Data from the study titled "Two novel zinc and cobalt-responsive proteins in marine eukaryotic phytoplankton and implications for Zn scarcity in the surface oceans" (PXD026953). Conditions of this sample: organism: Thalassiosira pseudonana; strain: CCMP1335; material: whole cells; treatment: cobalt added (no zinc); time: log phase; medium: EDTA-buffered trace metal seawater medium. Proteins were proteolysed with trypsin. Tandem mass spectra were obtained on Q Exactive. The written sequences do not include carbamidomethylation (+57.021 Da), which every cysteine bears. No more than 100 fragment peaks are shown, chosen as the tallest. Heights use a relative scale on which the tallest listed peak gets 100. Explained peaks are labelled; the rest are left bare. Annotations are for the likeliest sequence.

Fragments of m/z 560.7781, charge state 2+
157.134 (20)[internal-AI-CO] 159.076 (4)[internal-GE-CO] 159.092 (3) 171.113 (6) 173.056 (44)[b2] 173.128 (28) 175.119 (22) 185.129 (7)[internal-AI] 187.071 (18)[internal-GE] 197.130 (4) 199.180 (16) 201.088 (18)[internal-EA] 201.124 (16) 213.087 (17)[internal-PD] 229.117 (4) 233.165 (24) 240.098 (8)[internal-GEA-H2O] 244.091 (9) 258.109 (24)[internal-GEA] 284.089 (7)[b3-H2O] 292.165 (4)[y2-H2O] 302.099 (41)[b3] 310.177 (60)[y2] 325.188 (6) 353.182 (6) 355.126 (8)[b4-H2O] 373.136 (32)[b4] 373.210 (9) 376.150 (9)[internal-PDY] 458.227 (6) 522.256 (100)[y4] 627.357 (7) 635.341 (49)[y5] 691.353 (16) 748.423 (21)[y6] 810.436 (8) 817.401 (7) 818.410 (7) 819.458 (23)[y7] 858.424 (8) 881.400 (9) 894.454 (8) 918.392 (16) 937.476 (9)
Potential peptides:
  DGEAILPDYK	high, 99%
Modifications: none
Chemical formula: C50H77N11O18
Monoisotopic mass: 1119.5448 Da
Explained intensity: 67%
Backbone bonds with an ion: 6 of 9
From protein: Thioredoxin domain-containing protein (THAPSDRAFT_43120, B8CGA5)
Neutral mass: 1119.542 Da
Residues the ladder does not order: D1-G2, P7-D8, Y9-K10